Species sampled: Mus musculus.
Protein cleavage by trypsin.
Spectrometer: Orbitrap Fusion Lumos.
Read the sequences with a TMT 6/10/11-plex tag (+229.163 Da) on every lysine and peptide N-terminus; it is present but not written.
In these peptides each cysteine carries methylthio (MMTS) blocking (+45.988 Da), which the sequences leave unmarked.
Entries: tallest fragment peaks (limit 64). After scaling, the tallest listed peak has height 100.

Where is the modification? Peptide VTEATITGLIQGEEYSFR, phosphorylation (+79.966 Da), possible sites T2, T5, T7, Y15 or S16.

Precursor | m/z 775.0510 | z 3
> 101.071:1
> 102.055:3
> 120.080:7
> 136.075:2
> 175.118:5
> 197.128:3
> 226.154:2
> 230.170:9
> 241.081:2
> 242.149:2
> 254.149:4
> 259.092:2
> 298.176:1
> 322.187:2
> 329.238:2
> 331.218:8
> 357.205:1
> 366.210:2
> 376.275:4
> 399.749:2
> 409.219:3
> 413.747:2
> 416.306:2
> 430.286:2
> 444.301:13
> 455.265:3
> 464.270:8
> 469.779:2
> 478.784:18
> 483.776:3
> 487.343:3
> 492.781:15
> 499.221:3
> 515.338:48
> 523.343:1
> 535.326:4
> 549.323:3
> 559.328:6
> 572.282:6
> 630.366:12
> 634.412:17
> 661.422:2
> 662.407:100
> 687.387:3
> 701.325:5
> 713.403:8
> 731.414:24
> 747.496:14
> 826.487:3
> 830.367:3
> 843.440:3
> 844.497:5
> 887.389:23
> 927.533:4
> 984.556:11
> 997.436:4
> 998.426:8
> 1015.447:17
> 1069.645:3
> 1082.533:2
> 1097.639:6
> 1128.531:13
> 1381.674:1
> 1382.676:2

Ion(s) b5 at 731.414 and b6 at 844.497: match for T7, no match for T5. The observation of b3 at 559.328, b4 at 630.366 and b5 at 731.414 is consistent with T7 and inconsistent with T2. The signal assigned to y7 at 887.389, y8 at 1015.447 and y9 at 1128.531 is compatible with T7 and not with Y15. The modified residue is T7: VTEATIT(+79.97)GLIQGEEYSFR.

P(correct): 0.98
Fragment matches: 101.071 imm. Q; 102.055 imm. E; 120.080 imm. F; 136.075 imm. Y; 175.118 y1; 230.170 intact tag; 322.187 y2; 329.238 b1; 409.219 y3; 430.286 b2; 499.221 y8-H2O 2+; 559.328 b3; 572.282 y4; 630.366 b4; 701.325 y5; 713.403 b5-H2O; 731.414 b5; 826.487 b6-H2O; 830.367 y6; 844.497 b6; 887.389 y7; 927.533 b7-H3PO4; 984.556 b8-H3PO4; 997.436 y8-H2O; 998.426 y8-NH3; 1015.447 y8; 1082.533 b8; 1097.639 b9-H3PO4; 1128.531 y9; 1381.674 y12-H3PO4; 1382.676 y12-H3PO4 iso1